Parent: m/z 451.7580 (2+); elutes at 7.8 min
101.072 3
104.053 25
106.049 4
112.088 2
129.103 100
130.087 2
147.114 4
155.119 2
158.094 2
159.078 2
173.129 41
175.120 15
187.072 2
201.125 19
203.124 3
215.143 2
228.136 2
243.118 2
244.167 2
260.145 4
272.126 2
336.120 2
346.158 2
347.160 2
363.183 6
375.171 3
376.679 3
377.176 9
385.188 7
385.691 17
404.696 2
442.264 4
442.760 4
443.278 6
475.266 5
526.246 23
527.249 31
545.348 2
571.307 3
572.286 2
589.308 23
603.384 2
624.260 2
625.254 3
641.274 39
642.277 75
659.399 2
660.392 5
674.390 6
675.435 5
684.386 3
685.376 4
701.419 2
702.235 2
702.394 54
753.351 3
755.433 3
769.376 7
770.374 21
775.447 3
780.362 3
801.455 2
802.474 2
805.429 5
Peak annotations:
175.120  y1
475.266  y4
589.308  y5
702.394  y6
801.455  y7
201.125  b2
158.094  y1-NH3
572.286  y5-NH3
684.386  y6-H2O
173.129  a2
112.088  imm(R-NH3)
Proposed sequence: TVINNSVR
ID confidence: firm
Not ruled out: none
PTMs: none | Molecular formula: C37H67N13O13 | Theoretical neutral mass: 901.4981 Da | Mass error: +3.7 ppm | Intensity explained: 26% | Backbone bonds with an ion: 5 of 7 | Source protein: ATPase (DEACI_0203, A0A8S0XUM4) | Location: 291-298 | Species: Acididesulfobacillus acetoxydans
Another precursor seems to contribute: MKDYGMR, charge 2, m/z 450.71; its peaks: b2 260.145, y3 363.183, b3 375.171, y4 526.246, y5 641.274, y6 769.376

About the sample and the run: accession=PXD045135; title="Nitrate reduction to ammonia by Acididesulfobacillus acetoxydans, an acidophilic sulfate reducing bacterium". Sample from Acididesulfobacillus acetoxydans. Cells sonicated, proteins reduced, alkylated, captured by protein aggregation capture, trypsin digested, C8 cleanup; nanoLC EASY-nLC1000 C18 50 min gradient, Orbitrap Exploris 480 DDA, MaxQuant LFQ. Experimental condition: strain: DSM 29876; material: cells; medium: anoxic basal medium with glycerol and yeast extract; time: mid-exponential phase; treatment: nitrate as electron acceptor (20 mM nitrate). Proteins were proteolysed with trypsin. The instrument in this experiment was Orbitrap Exploris 480; ions were fragmented by HCD.